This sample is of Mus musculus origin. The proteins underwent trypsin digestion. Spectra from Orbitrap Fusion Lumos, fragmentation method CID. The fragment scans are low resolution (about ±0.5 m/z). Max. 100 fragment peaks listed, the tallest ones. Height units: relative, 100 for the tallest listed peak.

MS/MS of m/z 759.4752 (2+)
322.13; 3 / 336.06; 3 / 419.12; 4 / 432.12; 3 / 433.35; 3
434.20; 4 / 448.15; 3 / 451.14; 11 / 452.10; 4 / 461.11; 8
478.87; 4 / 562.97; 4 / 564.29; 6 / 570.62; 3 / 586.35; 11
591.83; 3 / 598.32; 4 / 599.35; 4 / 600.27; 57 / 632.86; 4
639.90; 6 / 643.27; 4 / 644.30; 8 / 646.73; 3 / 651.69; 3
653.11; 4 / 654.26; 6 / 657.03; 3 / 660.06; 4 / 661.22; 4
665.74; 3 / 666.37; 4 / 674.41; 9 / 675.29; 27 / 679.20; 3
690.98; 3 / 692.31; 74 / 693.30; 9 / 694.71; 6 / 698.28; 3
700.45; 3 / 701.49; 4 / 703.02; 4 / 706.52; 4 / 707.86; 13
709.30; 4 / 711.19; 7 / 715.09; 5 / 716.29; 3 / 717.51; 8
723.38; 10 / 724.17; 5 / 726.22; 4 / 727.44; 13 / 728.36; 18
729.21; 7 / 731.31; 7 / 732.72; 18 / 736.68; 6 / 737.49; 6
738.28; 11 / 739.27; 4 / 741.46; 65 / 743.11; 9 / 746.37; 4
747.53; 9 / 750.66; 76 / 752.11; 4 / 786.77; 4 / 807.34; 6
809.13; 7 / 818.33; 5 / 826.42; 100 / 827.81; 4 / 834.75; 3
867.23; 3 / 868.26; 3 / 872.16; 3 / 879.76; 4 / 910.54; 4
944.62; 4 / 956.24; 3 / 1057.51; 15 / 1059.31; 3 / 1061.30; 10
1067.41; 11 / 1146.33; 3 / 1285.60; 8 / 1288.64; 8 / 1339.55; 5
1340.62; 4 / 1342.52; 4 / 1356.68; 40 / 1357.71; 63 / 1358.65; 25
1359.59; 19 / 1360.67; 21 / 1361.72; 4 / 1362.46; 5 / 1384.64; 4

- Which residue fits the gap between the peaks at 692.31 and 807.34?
  A gap of 115.03 fits aspartate (D), residue mass 115.03.

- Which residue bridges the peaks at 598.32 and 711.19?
  Measured gap 112.87 versus residue mass 113.08: a match to leucine or isoleucine (L/I).

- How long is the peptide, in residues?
  Number of residues: 7.

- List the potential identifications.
  * [+304.2071]-RHIDQLK[+304.2071], probability 95%

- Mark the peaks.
  - y1, 451.14
- y2, 564.29
- y3, 692.31
- y4, 807.34
- y6, 1057.51
- b1, 461.11
- b2, 598.32
- b3, 711.19
- b4, 826.42
- b6, 1067.41
- y1-NH3, 434.20
- y3-H2O, 674.41
- y3-NH3, 675.29
- prec-H2O²⁺, 750.66
- y1 iso1, 452.10

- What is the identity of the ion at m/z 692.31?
  m/z 692.31 represents y3, namely the last 3 residues (QLK), charge 1+.

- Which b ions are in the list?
  b1, b2, b3, b4 and b6.

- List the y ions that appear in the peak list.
  y1, y2, y3, y4 and y6.